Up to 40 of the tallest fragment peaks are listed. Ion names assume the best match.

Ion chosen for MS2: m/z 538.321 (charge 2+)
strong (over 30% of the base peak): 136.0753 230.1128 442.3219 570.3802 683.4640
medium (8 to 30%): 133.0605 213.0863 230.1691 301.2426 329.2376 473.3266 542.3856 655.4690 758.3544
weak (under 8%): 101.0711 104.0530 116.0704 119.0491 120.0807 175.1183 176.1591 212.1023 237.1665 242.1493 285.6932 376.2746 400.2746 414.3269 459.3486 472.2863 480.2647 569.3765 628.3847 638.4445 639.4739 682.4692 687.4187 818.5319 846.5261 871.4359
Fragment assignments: {"y1 +N": 133.0605, "y2 +P": 230.1128, "b1 +(tmt)-V": 329.2376, "b2 +L": 442.3219, "b3 +Q": 570.3802, "b4 +L": 683.4640, "b5 +Y": 846.5261, "y2-H2O": 212.1023, "y2-NH3": 213.0863, "a1": 301.2426, "a2": 414.3269, "a3": 542.3856, "a4": 655.4690, "a5": 818.5319, "LQ internal": 242.1493, "imm Q": 101.0711, "imm Y": 136.0753, "intact tag": 230.1691}
Leading candidate: (tmt)-VLQLYPN (0.99)
PTMs: a TMT 6/10/11-plex tag on the N-terminus
Chemical formula: C48[13C]4H83N10[15N]O13
Intensity explained: 85%
Bond coverage: 6 of 6
Organism: Homo sapiens
Neutral mass: 1074.627 Da
Peptide ends: one end was not made by the enzyme

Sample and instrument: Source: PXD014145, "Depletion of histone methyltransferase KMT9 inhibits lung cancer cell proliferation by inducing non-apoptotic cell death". The analysed material came from Homo sapiens. Cells lysed in RapiGest/HEPES, reduced (DTT), alkylated (iodoacetamide), two-step trypsin digestion, iST desalting, TMT-10plex labelling, high-pH reversed-phase fractionation; nanoLC C18 on Q Exactive Plus, DDA top-10. Experimental condition: strain: A549; material: cells; time: 3 days after transfection; medium: DMEM with 10% fetal calf serum; mixed conditions: siControl and siKMT9alpha knock-down, 4 replicates each. The protease here was trypsin. How were the ions fragmented? By HCD.